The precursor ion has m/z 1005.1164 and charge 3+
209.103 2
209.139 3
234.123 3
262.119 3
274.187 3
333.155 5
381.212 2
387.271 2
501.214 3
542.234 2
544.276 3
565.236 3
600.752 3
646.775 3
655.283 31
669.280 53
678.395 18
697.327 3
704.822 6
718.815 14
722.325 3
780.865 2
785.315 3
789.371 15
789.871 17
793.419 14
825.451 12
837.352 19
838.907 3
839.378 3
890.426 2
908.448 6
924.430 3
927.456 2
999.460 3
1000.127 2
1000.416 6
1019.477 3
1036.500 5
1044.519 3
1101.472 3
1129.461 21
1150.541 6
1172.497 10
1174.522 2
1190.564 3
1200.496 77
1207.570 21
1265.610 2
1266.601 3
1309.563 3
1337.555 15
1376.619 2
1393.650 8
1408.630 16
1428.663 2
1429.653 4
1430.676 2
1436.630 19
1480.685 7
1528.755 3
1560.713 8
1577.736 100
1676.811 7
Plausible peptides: {"SREYWDYEAHVPSWGNQDDYQLVR": "90%"}
Monoisotopic mass: 3012.3427 Da; Precursor mass error: -5.1 ppm; Matched intensity: 81%; Backbone bonds with an ion: 17 of 23; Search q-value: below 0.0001; From protein: Casein kinase II subunit alpha' (CSNK2A2, P19784); Position in protein: 21-44; Neutral mass: 3012.327 Da
Fragment annotation: 274.187 (y_2); 387.271 (y_3); 678.395 (y_5); 793.419 (y_6); 908.448 (y_7); 1036.500 (y_8); 1150.541 (y_9); 1207.570 (y_10); 1393.650 (y_11); 697.327 (y_11(2+)); 1480.685 (y_12); 1577.736 (y_13); 789.371 (y_13(2+)); 1676.811 (y_14); 838.907 (y_14(2+)); 722.325 (b_5); 837.352 (b_6); 1000.416 (b_7); 1129.461 (b_8); 565.236 (b_8(2+)); 1200.496 (b_9); 600.752 (b_9(2+)); 1337.555 (b_10); 669.280 (b_10(2+)); 1436.630 (b_11); 718.815 (b_11(2+)); 1019.477 (y_8-NH3); 1376.619 (y_11-NH3); 1560.713 (y_13-NH3); 780.865 (y_13-NH3(2+)); 1172.497 (a_9); 1309.563 (a_10); 1408.630 (a_11); 209.103 (int(AH)); 542.234 (int(PSWGN)); 789.871 (y_13(2+) iso1)

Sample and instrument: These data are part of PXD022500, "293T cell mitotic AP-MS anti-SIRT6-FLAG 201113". Sample origin: Homo sapiens. The study asks how SIRT6 and the anaphase-promoting complex (APC/C) regulate each other during mitosis. HEK293T cells stably expressing FLAG-tagged SIRT6 or an empty vector were arrested in mitosis with paclitaxel, and anti-FLAG immunoprecipitates were analysed by affinity purification mass spectrometry to find SIRT6 interaction partners. Protein digestion was performed with trypsin. Fragmentation: HCD; instrument: Q Exactive HF.